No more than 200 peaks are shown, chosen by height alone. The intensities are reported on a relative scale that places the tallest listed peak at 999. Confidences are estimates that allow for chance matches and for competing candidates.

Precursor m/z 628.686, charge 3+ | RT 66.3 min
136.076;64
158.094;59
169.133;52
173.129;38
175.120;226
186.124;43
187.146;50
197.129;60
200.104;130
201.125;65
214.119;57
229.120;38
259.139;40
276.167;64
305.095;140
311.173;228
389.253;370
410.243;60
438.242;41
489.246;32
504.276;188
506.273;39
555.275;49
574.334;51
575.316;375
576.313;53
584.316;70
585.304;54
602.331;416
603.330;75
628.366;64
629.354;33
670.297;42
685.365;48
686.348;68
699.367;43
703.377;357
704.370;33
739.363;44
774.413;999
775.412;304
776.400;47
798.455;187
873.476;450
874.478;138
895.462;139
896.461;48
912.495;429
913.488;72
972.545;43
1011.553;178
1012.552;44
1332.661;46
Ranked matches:
  [+27.9949]-KGFQLPVNVVAQADLTR, 0.90
Elemental formula: C84H138N24O25 | Calculated mass: 1883.0265 Da | Taxon: Sordaria macrospora
Identified fragments: 175.120 -> y_1 | 276.167 -> y_2 | 389.253 -> y_3 | 504.276 -> y_4 | 575.316 -> y_5 | 703.377 -> y_6 | 774.413 -> y_7 | 873.476 -> y_8 | 972.545 -> y_9 | 214.119 -> b_2 | 489.246 -> b_4 | 602.331 -> b_5 | 798.455 -> b_7 | 912.495 -> b_8 | 1011.553 -> b_9 | 158.094 -> y_1-NH3 | 259.139 -> y_2-NH3 | 685.365 -> y_6-H2O | 686.348 -> y_6-NH3 | 584.316 -> b_5-H2O | 585.304 -> b_5-NH3 | 895.462 -> b_8-NH3 | 186.124 -> a_2 | 574.334 -> a_5 | 169.133 -> int(PV-CO) | 197.129 -> int(PV) | 200.104 -> int(AQ) | 201.125 -> int(DL-CO) | 229.120 -> int(DL) | 311.173 -> int(PVN) | 410.243 -> int(PVNV) | 603.330 -> b_5 iso1 | 775.412 -> y_7 iso1 | 874.478 -> y_8 iso1 | 896.461 -> b_8-NH3 iso1 | 1012.552 -> b_9 iso1

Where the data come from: This sample is of Sordaria macrospora origin. The study compares the proteomes of wild-type Sordaria macrospora sexual spores (ascospores) and vegetative mycelium to understand spore stress resistance. Three biological replicates per stage were analysed by label-free quantitative LC-MS after gel fractionation of each sample. Mycelium (liquid SWG, 4 days) or ascospores (solid SWG, 9-12 days) ground in liquid nitrogen, lysed; 12% SDS-PAGE lanes cut into 6 slices, in-gel digestion, C18 STAGE tips; nanoLC C18 on Q Exactive HF, data-dependent top-10 HCD. Experimental condition: genotype: wild type; medium: SWG medium. Enzyme used for proteolysis: trypsin. The measurements used Q Exactive HF as the mass spectrometer and HCD for fragmentation.